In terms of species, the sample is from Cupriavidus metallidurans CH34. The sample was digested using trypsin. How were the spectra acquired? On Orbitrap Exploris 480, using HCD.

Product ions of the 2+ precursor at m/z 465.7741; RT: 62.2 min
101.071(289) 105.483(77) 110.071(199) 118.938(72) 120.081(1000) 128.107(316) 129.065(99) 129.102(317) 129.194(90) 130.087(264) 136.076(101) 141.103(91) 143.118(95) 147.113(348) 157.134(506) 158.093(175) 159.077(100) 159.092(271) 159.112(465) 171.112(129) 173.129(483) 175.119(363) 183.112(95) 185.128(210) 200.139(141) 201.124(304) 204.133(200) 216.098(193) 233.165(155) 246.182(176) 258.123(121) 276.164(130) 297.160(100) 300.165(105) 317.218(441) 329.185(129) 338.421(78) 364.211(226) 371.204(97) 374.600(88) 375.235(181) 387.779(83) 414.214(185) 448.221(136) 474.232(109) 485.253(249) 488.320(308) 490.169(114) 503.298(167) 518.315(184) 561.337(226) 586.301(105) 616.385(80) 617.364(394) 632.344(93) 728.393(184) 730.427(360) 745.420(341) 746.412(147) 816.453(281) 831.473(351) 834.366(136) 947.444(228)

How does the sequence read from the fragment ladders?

Neutral mass 929.534 Da (precursor m/z 465.7741, 2+).

y series read C-terminus first; origin at water plus a proton (19.018):
y1 147.113: +128.095 = K
y2 246.182: +99.069 = V
y3 317.218: +71.036 = A
y4 503.298: +186.080 = W
y5 616.385: +113.087 = L/I
y6 730.427: +114.042 = N
y7 831.473: +101.046 = T
Last y -> MH+ (whole peptide): 99.07 = V

Calculated mass 929.533 Da; matched peptide VTNLWAVK. The masses do not tell L from I, so that choice is not read from the ladders.

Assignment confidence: very high
Assigned peaks: y1 147.113 | y2 246.182 | y3 317.218 | y4 503.298 | y5 616.385 | y6 730.427 | y7 831.473 | b2 201.124 | y1-H2O 129.102 | y1-NH3 130.087 | b2-H2O 183.112 | b3-H2O 297.160 | a2 173.129 | int(TNL) 329.185 | int(NLW) 414.214 | int(NLWA) 485.253 | W immonium 159.092